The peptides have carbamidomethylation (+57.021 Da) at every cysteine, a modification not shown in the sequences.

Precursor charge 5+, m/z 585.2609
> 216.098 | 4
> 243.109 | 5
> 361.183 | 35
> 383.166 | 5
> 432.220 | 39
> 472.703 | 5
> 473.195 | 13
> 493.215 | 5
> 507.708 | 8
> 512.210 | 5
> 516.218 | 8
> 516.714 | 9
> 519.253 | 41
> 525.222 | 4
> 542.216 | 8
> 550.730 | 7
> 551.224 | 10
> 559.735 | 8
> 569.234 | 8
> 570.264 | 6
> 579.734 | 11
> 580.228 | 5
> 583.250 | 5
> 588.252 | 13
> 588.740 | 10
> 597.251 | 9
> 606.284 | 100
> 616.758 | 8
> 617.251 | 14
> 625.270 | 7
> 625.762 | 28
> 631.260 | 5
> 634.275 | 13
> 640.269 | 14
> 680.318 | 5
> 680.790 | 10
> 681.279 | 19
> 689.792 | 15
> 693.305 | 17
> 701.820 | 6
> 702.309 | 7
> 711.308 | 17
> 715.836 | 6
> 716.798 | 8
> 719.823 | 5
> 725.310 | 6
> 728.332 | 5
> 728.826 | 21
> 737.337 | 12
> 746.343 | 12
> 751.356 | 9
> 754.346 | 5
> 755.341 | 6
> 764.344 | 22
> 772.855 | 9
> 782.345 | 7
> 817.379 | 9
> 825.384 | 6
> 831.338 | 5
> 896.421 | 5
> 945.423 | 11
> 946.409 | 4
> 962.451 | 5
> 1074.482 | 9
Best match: QSGTHHAENSSGGQAASSHEQAR[Deamidated]SSAGER, probability 40%
Measured neutral mass: 2921.268 Da
Matched peaks:
> 216.098 | 4 <b2>
> 243.109 | 5 <GGQ internal>
> 361.183 | 35 <y3>
> 383.166 | 5 <SGTH internal>
> 432.220 | 39 <y4>
> 472.703 | 5 <b9-H2O++>
> 473.195 | 13 <b9-NH3++>
> 493.215 | 5 <b5-H2O>
> 507.708 | 8 <none>
> 512.210 | 5 <none>
> 516.218 | 8 <b10-H2O++>
> 516.714 | 9 <b10-NH3++>
> 519.253 | 41 <y5>
> 525.222 | 4 <b10++>
> 542.216 | 8 <none>
> 550.730 | 7 <none>
> 551.224 | 10 <none>
> 559.735 | 8 <b11-H2O++>
> 569.234 | 8 <none>
> 570.264 | 6 <none>
> 579.734 | 11 <none>
> 580.228 | 5 <none>
> 583.250 | 5 <none>
> 588.252 | 13 <none>
> 588.740 | 10 <b12-NH3++>
> 597.251 | 9 <b12++>
> 606.284 | 100 <y6>
> 616.758 | 8 <b13-H2O++>
> 617.251 | 14 <b13-NH3++>
> 625.270 | 7 <none>
> 625.762 | 28 <b13++>
> 631.260 | 5 <b6-NH3>
> 634.275 | 13 <none>
> 640.269 | 14 <none>
> 680.318 | 5 <none>
> 680.790 | 10 <b14-H2O++>
> 681.279 | 19 <b14-NH3++>
> 689.792 | 15 <b14++>
> 693.305 | 17 <y13-NH3++>
> 701.820 | 6 <y13++>
> 702.309 | 7 <none>
> 711.308 | 17 <none>
> 715.836 | 6 <none>
> 716.798 | 8 <b15-NH3++>
> 719.823 | 5 <none>
> 725.310 | 6 <b15++>
> 728.332 | 5 <y14-H2O++>
> 728.826 | 21 <y14-NH3++>
> 737.337 | 12 <y14++>
> 746.343 | 12 <y7-NH3>
> 751.356 | 9 <none>
> 754.346 | 5 <none>
> 755.341 | 6 <none>
> 764.344 | 22 <y15-NH3++>
> 772.855 | 9 <y15++>
> 782.345 | 7 <none>
> 817.379 | 9 <y8-NH3>
> 825.384 | 6 <none>
> 831.338 | 5 <b8-NH3>
> 896.421 | 5 <none>
> 945.423 | 11 <none>
> 946.409 | 4 <none>
> 962.451 | 5 <none>
> 1074.482 | 9 <y10-NH3>

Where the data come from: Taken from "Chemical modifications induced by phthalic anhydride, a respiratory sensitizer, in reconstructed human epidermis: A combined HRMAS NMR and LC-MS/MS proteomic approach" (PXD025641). Source organism: Homo sapiens. Digestion enzyme: trypsin. The instrument in this experiment was Q Exactive HF.